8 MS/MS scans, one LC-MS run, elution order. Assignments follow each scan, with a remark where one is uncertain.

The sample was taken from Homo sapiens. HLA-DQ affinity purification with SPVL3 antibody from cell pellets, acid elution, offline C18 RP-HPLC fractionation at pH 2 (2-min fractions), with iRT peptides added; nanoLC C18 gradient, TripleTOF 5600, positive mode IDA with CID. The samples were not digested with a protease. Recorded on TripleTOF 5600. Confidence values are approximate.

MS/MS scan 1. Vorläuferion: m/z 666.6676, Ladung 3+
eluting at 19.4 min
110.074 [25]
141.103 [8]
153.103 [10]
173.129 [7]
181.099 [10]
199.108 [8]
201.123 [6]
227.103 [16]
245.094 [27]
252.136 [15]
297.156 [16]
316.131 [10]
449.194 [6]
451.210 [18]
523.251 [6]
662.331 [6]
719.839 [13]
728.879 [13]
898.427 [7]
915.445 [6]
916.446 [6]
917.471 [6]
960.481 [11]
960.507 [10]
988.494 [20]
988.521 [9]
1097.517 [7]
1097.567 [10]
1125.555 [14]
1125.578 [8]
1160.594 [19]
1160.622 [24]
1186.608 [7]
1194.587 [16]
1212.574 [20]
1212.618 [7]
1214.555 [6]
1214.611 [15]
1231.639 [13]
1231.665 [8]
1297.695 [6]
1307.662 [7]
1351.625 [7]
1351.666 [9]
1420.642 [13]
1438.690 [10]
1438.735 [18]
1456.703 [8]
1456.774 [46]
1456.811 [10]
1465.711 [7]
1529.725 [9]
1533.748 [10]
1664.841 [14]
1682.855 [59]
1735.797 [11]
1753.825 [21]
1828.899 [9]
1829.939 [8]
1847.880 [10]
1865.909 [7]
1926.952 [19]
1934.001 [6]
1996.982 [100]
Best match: APM[Oxidation]PEPQAPGRYFAHSIL
Assignment confidence: 0.90
Fragment annotation:
110.074 [25] = immonium H
141.103 [8] = a2
153.103 [10] = n/a
173.129 [7] = n/a
181.099 [10] = n/a
199.108 [8] = n/a
201.123 [6] = n/a
227.103 [16] = n/a
245.094 [27] = n/a
252.136 [15] = b3-64
297.156 [16] = internal PQA
316.131 [10] = b3
449.194 [6] = n/a
451.210 [18] = n/a
523.251 [6] = internal PEPQA
662.331 [6] = n/a
719.839 [13] = n/a
728.879 [13] = y13^2
898.427 [7] = n/a
915.445 [6] = y16^2
916.446 [6] = n/a
917.471 [6] = n/a
960.481 [11] = n/a
960.507 [10] = n/a
988.494 [20] = n/a
988.521 [9] = y8-18
1097.517 [7] = n/a
1097.567 [10] = n/a
1125.555 [14] = n/a
1125.578 [8] = n/a
1160.594 [19] = n/a
1160.622 [24] = y10
1186.608 [7] = n/a
1194.587 [16] = n/a
1212.574 [20] = n/a
1212.618 [7] = n/a
1214.555 [6] = n/a
1214.611 [15] = y11-17
1231.639 [13] = n/a
1231.665 [8] = y11
1297.695 [6] = n/a
1307.662 [7] = n/a
1351.625 [7] = n/a
1351.666 [9] = n/a
1420.642 [13] = n/a
1438.690 [10] = n/a
1438.735 [18] = y13-18
1456.703 [8] = n/a
1456.774 [46] = y13
1456.811 [10] = n/a
1465.711 [7] = b14-64
1529.725 [9] = b14
1533.748 [10] = n/a
1664.841 [14] = y15-18
1682.855 [59] = y15
1735.797 [11] = b16-18
1753.825 [21] = b16
1828.899 [9] = n/a
1829.939 [8] = y16
1847.880 [10] = n/a
1865.909 [7] = n/a
1926.952 [19] = y17
1934.001 [6] = n/a
1996.982 [100] = n/a

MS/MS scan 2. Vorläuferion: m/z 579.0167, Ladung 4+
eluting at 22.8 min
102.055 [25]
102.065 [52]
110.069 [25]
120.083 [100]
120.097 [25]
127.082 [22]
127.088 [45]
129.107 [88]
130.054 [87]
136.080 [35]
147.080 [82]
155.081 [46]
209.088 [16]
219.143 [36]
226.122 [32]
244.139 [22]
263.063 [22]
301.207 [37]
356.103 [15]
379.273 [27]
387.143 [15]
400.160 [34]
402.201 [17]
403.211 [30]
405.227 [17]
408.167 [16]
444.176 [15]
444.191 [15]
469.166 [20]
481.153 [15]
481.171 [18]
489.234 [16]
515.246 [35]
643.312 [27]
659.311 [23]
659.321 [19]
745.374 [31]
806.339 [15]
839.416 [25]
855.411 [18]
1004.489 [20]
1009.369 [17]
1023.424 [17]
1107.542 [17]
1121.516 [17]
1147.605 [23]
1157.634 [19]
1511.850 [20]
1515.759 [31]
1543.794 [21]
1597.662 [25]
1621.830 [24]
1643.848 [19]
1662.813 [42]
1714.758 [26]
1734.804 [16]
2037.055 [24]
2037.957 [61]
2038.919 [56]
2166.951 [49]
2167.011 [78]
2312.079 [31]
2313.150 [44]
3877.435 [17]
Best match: GPSSDKALTFMKDHFLM[Oxidation]DEQ
Assignment confidence: 0.65
Not ruled out: GPSSDKALTFM[Oxidation]KDHFLMDEQ (prob. 0.25)
Same sequence; the site is what is uncertain.
Fragment annotation (first sequence):
102.055 [25] = immonium E
102.065 [52] = n/a
110.069 [25] = immonium H
120.083 [100] = immonium F
120.097 [25] = n/a
127.082 [22] = n/a
127.088 [45] = a2
129.107 [88] = n/a
130.054 [87] = y1-17
136.080 [35] = n/a
147.080 [82] = y1
155.081 [46] = b2
209.088 [16] = n/a
219.143 [36] = n/a
226.122 [32] = n/a
244.139 [22] = n/a
263.063 [22] = n/a
301.207 [37] = n/a
356.103 [15] = n/a
379.273 [27] = n/a
387.143 [15] = n/a
400.160 [34] = internal DHF
402.201 [17] = internal SDKA
403.211 [30] = n/a
405.227 [17] = n/a
408.167 [16] = n/a
444.176 [15] = b5
444.191 [15] = n/a
469.166 [20] = n/a
481.153 [15] = n/a
481.171 [18] = n/a
489.234 [16] = n/a
515.246 [35] = internal PSSDK
643.312 [27] = b7
659.311 [23] = n/a
659.321 [19] = n/a
745.374 [31] = n/a
806.339 [15] = n/a
839.416 [25] = n/a
855.411 [18] = n/a
1004.489 [20] = n/a
1009.369 [17] = n/a
1023.424 [17] = n/a
1107.542 [17] = n/a
1121.516 [17] = n/a
1147.605 [23] = n/a
1157.634 [19] = n/a
1511.850 [20] = n/a
1515.759 [31] = b14
1543.794 [21] = n/a
1597.662 [25] = n/a
1621.830 [24] = n/a
1643.848 [19] = n/a
1662.813 [42] = b15
1714.758 [26] = n/a
1734.804 [16] = n/a
2037.055 [24] = n/a
2037.957 [61] = b18
2038.919 [56] = n/a
2166.951 [49] = n/a
2167.011 [78] = b19
2312.079 [31] = n/a
2313.150 [44] = n/a
3877.435 [17] = n/a

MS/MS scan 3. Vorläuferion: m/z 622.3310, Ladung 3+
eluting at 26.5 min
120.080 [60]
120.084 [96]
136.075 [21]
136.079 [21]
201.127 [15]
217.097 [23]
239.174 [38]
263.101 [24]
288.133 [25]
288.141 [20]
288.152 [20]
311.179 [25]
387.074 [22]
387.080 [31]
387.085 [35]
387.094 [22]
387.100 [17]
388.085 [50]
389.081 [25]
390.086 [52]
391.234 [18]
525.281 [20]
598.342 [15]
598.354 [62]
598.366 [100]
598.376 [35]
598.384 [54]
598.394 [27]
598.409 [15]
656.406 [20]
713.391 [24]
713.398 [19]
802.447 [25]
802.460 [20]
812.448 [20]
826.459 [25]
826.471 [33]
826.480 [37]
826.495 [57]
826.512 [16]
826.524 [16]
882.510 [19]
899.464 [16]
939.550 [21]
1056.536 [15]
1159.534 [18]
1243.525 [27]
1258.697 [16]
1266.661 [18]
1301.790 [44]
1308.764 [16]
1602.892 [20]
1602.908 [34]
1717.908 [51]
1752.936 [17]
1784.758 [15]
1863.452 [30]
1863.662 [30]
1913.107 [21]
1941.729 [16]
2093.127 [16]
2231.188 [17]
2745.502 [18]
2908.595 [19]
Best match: unassigned

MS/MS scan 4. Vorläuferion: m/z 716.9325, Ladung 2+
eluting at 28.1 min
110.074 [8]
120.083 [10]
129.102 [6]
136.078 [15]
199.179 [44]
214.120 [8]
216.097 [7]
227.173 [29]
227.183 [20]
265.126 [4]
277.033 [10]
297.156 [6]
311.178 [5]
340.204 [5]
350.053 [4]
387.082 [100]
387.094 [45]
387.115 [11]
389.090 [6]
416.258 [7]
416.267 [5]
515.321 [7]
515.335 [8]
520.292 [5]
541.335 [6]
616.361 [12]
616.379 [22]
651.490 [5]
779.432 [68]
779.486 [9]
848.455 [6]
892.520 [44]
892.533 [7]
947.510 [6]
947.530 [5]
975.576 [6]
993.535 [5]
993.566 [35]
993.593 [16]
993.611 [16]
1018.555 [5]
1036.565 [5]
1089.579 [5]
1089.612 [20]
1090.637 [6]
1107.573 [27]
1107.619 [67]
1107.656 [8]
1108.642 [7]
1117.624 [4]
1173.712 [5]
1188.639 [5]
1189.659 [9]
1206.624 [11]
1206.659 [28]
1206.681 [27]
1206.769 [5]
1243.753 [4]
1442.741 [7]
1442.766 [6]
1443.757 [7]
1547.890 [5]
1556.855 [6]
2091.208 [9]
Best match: LLVNTLYTVRVAA
Assignment confidence: 0.99
Fragment annotation:
110.074 [8] = n/a
120.083 [10] = n/a
129.102 [6] = n/a
136.078 [15] = immonium Y
199.179 [44] = a2
214.120 [8] = internal VN
216.097 [7] = internal NT
227.173 [29] = b2
227.183 [20] = n/a
265.126 [4] = n/a
277.033 [10] = n/a
297.156 [6] = n/a
311.178 [5] = n/a
340.204 [5] = n/a
350.053 [4] = n/a
387.082 [100] = n/a
387.094 [45] = n/a
387.115 [11] = n/a
389.090 [6] = n/a
416.258 [7] = y4
416.267 [5] = n/a
515.321 [7] = n/a
515.335 [8] = y5
520.292 [5] = internal YTVR
541.335 [6] = b5
616.361 [12] = n/a
616.379 [22] = y6
651.490 [5] = n/a
779.432 [68] = y7
779.486 [9] = n/a
848.455 [6] = n/a
892.520 [44] = y8
892.533 [7] = n/a
947.510 [6] = n/a
947.530 [5] = n/a
975.576 [6] = y9-18
993.535 [5] = n/a
993.566 [35] = y9
993.593 [16] = n/a
993.611 [16] = n/a
1018.555 [5] = n/a
1036.565 [5] = n/a
1089.579 [5] = n/a
1089.612 [20] = y10-18
1090.637 [6] = n/a
1107.573 [27] = n/a
1107.619 [67] = y10
1107.656 [8] = n/a
1108.642 [7] = n/a
1117.624 [4] = n/a
1173.712 [5] = b10
1188.639 [5] = y11-18
1189.659 [9] = y11-17
1206.624 [11] = n/a
1206.659 [28] = n/a
1206.681 [27] = y11
1206.769 [5] = n/a
1243.753 [4] = n/a
1442.741 [7] = n/a
1442.766 [6] = n/a
1443.757 [7] = n/a
1547.890 [5] = n/a
1556.855 [6] = n/a
2091.208 [9] = n/a

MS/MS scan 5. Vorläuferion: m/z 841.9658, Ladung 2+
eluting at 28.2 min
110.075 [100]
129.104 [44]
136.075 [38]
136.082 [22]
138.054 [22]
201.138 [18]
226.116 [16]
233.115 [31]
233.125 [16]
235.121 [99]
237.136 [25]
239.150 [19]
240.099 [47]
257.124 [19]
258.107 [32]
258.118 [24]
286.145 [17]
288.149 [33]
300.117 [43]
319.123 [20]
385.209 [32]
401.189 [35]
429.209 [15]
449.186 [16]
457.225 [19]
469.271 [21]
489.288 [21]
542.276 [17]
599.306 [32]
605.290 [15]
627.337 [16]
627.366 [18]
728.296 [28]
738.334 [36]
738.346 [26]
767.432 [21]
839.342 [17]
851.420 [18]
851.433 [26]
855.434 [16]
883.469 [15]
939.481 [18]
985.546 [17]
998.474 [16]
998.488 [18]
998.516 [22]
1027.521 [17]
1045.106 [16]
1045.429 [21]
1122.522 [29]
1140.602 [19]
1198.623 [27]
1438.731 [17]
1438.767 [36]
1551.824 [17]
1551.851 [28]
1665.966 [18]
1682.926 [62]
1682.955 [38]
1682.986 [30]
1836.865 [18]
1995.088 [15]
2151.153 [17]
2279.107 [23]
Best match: EQVKNFVASHIANIL
Assignment confidence: 0.99
Fragment annotation:
110.075 [100] = n/a
129.104 [44] = n/a
136.075 [38] = n/a
136.082 [22] = n/a
138.054 [22] = n/a
201.138 [18] = n/a
226.116 [16] = n/a
233.115 [31] = n/a
233.125 [16] = n/a
235.121 [99] = n/a
237.136 [25] = n/a
239.150 [19] = n/a
240.099 [47] = b2-18
257.124 [19] = n/a
258.107 [32] = b2
258.118 [24] = n/a
286.145 [17] = n/a
288.149 [33] = n/a
300.117 [43] = n/a
319.123 [20] = n/a
385.209 [32] = n/a
401.189 [35] = n/a
429.209 [15] = n/a
449.186 [16] = n/a
457.225 [19] = n/a
469.271 [21] = y9^2
489.288 [21] = n/a
542.276 [17] = n/a
599.306 [32] = b5
605.290 [15] = n/a
627.337 [16] = b11^2
627.366 [18] = n/a
728.296 [28] = n/a
738.334 [36] = n/a
738.346 [26] = n/a
767.432 [21] = y7
839.342 [17] = n/a
851.420 [18] = n/a
851.433 [26] = n/a
855.434 [16] = n/a
883.469 [15] = n/a
939.481 [18] = n/a
985.546 [17] = n/a
998.474 [16] = n/a
998.488 [18] = n/a
998.516 [22] = n/a
1027.521 [17] = n/a
1045.106 [16] = n/a
1045.429 [21] = n/a
1122.522 [29] = b10-18
1140.602 [19] = b10
1198.623 [27] = y11
1438.731 [17] = b13
1438.767 [36] = n/a
1551.824 [17] = b14
1551.851 [28] = n/a
1665.966 [18] = n/a
1682.926 [62] = prec
1682.955 [38] = n/a
1682.986 [30] = n/a
1836.865 [18] = n/a
1995.088 [15] = n/a
2151.153 [17] = n/a
2279.107 [23] = n/a

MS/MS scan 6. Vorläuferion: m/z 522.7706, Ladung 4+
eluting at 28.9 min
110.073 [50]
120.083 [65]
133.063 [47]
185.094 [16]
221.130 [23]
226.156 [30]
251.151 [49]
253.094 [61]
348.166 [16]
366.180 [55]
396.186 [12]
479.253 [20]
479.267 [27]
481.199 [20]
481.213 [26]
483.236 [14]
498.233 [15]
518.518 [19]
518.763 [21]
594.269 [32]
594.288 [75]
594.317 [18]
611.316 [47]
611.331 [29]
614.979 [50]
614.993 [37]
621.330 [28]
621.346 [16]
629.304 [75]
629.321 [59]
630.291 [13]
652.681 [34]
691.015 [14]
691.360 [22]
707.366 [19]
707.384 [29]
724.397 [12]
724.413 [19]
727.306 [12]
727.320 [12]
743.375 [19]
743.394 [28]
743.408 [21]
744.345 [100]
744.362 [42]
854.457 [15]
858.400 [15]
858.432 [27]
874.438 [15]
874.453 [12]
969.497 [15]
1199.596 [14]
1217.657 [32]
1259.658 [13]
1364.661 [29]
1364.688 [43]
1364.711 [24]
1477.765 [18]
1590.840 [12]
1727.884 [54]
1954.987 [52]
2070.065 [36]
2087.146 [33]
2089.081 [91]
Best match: DPNRFNPKTFFILHDIN
Assignment confidence: 0.99
Fragment annotation:
110.073 [50] = immonium H
120.083 [65] = immonium F
133.063 [47] = y1
185.094 [16] = a2
221.130 [23] = n/a
226.156 [30] = internal PK
251.151 [49] = internal LH
253.094 [61] = internal HD
348.166 [16] = n/a
366.180 [55] = internal LHD
396.186 [12] = n/a
479.253 [20] = n/a
479.267 [27] = internal ILHD
481.199 [20] = y4-17
481.213 [26] = n/a
483.236 [14] = b4
498.233 [15] = y4
518.518 [19] = prec-17^4
518.763 [21] = prec-17^4 iso1
594.269 [32] = n/a
594.288 [75] = y5-17
594.317 [18] = n/a
611.316 [47] = y5
611.331 [29] = n/a
614.979 [50] = b15^3
614.993 [37] = n/a
621.330 [28] = n/a
621.346 [16] = internal PKTFF
629.304 [75] = n/a
629.321 [59] = internal PNRFN
630.291 [13] = b5
652.681 [34] = b16^3
691.015 [14] = n/a
691.360 [22] = n/a
707.366 [19] = y6-17
707.384 [29] = n/a
724.397 [12] = y6
724.413 [19] = n/a
727.306 [12] = n/a
727.320 [12] = b6-17
743.375 [19] = n/a
743.394 [28] = n/a
743.408 [21] = n/a
744.345 [100] = b6
744.362 [42] = n/a
854.457 [15] = y7-17
858.400 [15] = n/a
858.432 [27] = n/a
874.438 [15] = n/a
874.453 [12] = n/a
969.497 [15] = b8
1199.596 [14] = b10-18
1217.657 [32] = n/a
1259.658 [13] = n/a
1364.661 [29] = n/a
1364.688 [43] = b11
1364.711 [24] = n/a
1477.765 [18] = b12
1590.840 [12] = b13
1727.884 [54] = b14
1954.987 [52] = y16-18
2070.065 [36] = n/a
2087.146 [33] = n/a
2089.081 [91] = n/a

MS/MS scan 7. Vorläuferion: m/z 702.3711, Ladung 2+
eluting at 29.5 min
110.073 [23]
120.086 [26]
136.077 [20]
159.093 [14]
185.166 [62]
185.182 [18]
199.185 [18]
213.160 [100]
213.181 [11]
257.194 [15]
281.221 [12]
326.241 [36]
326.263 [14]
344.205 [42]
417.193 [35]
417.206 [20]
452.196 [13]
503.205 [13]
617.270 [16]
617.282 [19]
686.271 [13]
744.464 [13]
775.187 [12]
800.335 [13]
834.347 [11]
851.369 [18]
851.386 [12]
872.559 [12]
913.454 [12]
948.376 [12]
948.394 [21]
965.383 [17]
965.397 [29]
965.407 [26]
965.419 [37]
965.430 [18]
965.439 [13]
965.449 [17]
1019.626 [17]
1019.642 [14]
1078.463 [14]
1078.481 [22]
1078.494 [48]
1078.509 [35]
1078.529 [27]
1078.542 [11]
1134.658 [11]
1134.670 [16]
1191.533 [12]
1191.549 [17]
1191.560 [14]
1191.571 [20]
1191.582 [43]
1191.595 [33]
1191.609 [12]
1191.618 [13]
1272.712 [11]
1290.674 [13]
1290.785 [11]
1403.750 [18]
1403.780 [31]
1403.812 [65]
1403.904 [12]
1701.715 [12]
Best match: LVIINSFAEHNF
Assignment confidence: 0.99
Fragment annotation:
110.073 [23] = immonium H
120.086 [26] = n/a
136.077 [20] = n/a
159.093 [14] = n/a
185.166 [62] = a2
185.182 [18] = n/a
199.185 [18] = n/a
213.160 [100] = b2
213.181 [11] = n/a
257.194 [15] = n/a
281.221 [12] = n/a
326.241 [36] = b3
326.263 [14] = n/a
344.205 [42] = n/a
417.193 [35] = y3
417.206 [20] = n/a
452.196 [13] = internal AEHN
503.205 [13] = n/a
617.270 [16] = y5
617.282 [19] = n/a
686.271 [13] = n/a
744.464 [13] = n/a
775.187 [12] = n/a
800.335 [13] = n/a
834.347 [11] = y7-17
851.369 [18] = y7
851.386 [12] = n/a
872.559 [12] = n/a
913.454 [12] = n/a
948.376 [12] = y8-17
948.394 [21] = n/a
965.383 [17] = n/a
965.397 [29] = n/a
965.407 [26] = y8
965.419 [37] = n/a
965.430 [18] = n/a
965.439 [13] = n/a
965.449 [17] = n/a
1019.626 [17] = n/a
1019.642 [14] = n/a
1078.463 [14] = n/a
1078.481 [22] = n/a
1078.494 [48] = y9
1078.509 [35] = n/a
1078.529 [27] = n/a
1078.542 [11] = n/a
1134.658 [11] = n/a
1134.670 [16] = n/a
1191.533 [12] = n/a
1191.549 [17] = n/a
1191.560 [14] = n/a
1191.571 [20] = n/a
1191.582 [43] = y10
1191.595 [33] = n/a
1191.609 [12] = n/a
1191.618 [13] = n/a
1272.712 [11] = n/a
1290.674 [13] = n/a
1290.785 [11] = n/a
1403.750 [18] = prec
1403.780 [31] = n/a
1403.812 [65] = n/a
1403.904 [12] = n/a
1701.715 [12] = n/a

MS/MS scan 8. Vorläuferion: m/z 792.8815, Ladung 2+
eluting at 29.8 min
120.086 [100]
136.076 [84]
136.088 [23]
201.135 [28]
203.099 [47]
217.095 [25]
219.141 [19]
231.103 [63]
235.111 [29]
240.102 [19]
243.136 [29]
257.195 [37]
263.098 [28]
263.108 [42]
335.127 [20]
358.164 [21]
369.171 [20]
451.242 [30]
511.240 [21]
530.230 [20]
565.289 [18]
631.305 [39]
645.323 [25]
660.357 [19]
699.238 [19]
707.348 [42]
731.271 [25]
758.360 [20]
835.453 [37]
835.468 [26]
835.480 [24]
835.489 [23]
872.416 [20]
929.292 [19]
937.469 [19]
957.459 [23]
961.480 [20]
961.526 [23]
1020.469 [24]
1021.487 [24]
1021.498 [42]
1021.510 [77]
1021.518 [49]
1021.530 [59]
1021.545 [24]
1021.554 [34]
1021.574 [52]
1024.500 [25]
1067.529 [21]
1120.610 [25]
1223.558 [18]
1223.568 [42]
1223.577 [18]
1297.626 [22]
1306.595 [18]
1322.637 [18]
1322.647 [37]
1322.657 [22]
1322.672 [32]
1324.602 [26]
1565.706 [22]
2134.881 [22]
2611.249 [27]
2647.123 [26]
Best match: FDSDVGEFRAVTEL
Assignment confidence: 0.90
Fragment annotation:
120.086 [100] = n/a
136.076 [84] = n/a
136.088 [23] = n/a
201.135 [28] = n/a
203.099 [47] = n/a
217.095 [25] = n/a
219.141 [19] = n/a
231.103 [63] = n/a
235.111 [29] = a2
240.102 [19] = n/a
243.136 [29] = y2-18
257.195 [37] = n/a
263.098 [28] = b2
263.108 [42] = n/a
335.127 [20] = n/a
358.164 [21] = n/a
369.171 [20] = n/a
451.242 [30] = n/a
511.240 [21] = n/a
530.230 [20] = n/a
565.289 [18] = n/a
631.305 [39] = n/a
645.323 [25] = n/a
660.357 [19] = n/a
699.238 [19] = n/a
707.348 [42] = n/a
731.271 [25] = n/a
758.360 [20] = n/a
835.453 [37] = n/a
835.468 [26] = y7
835.480 [24] = n/a
835.489 [23] = n/a
872.416 [20] = n/a
929.292 [19] = n/a
937.469 [19] = n/a
957.459 [23] = n/a
961.480 [20] = n/a
961.526 [23] = n/a
1020.469 [24] = n/a
1021.487 [24] = n/a
1021.498 [42] = n/a
1021.510 [77] = n/a
1021.518 [49] = n/a
1021.530 [59] = y9
1021.545 [24] = n/a
1021.554 [34] = n/a
1021.574 [52] = n/a
1024.500 [25] = n/a
1067.529 [21] = n/a
1120.610 [25] = y10
1223.558 [18] = n/a
1223.568 [42] = b11
1223.577 [18] = n/a
1297.626 [22] = n/a
1306.595 [18] = b12-18
1322.637 [18] = n/a
1322.647 [37] = n/a
1322.657 [22] = y12
1322.672 [32] = n/a
1324.602 [26] = b12
1565.706 [22] = n/a
2134.881 [22] = n/a
2611.249 [27] = n/a
2647.123 [26] = n/a